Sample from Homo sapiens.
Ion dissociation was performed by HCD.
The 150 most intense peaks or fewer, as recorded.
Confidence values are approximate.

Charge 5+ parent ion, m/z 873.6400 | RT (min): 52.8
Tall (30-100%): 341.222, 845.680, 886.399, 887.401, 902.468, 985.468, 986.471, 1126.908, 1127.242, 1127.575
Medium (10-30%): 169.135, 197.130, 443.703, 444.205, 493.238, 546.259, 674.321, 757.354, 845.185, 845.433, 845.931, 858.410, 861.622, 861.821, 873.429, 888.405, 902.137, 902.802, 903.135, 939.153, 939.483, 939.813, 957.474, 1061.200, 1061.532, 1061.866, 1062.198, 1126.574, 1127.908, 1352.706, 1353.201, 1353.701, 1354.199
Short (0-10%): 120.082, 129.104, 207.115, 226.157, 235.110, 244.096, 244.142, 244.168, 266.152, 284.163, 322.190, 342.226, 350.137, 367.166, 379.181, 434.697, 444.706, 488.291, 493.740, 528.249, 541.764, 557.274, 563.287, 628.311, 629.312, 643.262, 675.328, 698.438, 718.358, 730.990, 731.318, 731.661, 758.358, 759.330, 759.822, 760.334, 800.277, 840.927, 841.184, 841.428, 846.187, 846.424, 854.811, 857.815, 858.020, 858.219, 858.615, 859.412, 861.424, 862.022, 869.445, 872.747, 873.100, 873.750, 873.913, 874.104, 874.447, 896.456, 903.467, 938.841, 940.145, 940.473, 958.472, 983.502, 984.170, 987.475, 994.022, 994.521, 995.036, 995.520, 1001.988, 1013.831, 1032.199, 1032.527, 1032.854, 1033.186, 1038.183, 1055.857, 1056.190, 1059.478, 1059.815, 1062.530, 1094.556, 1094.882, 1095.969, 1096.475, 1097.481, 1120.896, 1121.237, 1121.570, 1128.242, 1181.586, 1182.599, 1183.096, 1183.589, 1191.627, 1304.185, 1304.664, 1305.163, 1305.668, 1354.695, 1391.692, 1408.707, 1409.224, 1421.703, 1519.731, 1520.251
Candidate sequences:
1. SRPSEAEEVPVSFDQPPEGSHLPC(cam)YNKVRTRGSIKRRP at M+1, 55%
2. SRPSEAEEVPVSFDQPPEGSHLPC(cam)YN(deam)KVRTRGSIKRRP, 20%
3. SRPSEAEEVPVSFDQ(deam)PPEGSHLPC(cam)YNKVRTRGSIKRRP, 15%
Protein match: CapZ-interacting protein (RCSD1, Q6JBY9); Species: Homo sapiens; Neutral mass: 4363.164 Da (M+1 peak)
What each peak is, assuming the first: 244.142 (b2 +SR) | 557.274 (b5 +PSE) | 628.311 (b6 +A) | 757.354 (b7 +E) | 379.181 (b7^2+) | 886.399 (b8 +E) | 443.703 (b8^2+) | 985.468 (b9 +V) | 493.238 (b9^2+) | 541.764 (b10^2+ +P) | 1181.586 (b11 +V) | 434.697 (b8-18^2+) | 957.474 (a9) | 266.152 (internal-PVS-18) | 284.163 (internal-PVS) | 350.137 (internal-SFD) | 546.259 (internal-PVSFD) | 643.262 (internal-PSEAEE) | 674.321 (internal-PVSFDQ) | 120.082 (Imm-F) | 444.205 (b8^2+ M+1) | 444.706 (b8^2+ M+2) | 493.740 (b9^2+ M+1) | 629.312 (b6 M+1) | 675.328 (internal-PVSFDQ M+1) | 758.358 (b7 M+1) | 887.401 (b8 M+1) | 888.405 (b8 M+2) | 958.472 (a9 M+1) | 986.471 (b9 M+1) | 987.475 (b9 M+2) | 1182.599 (b11 M+1)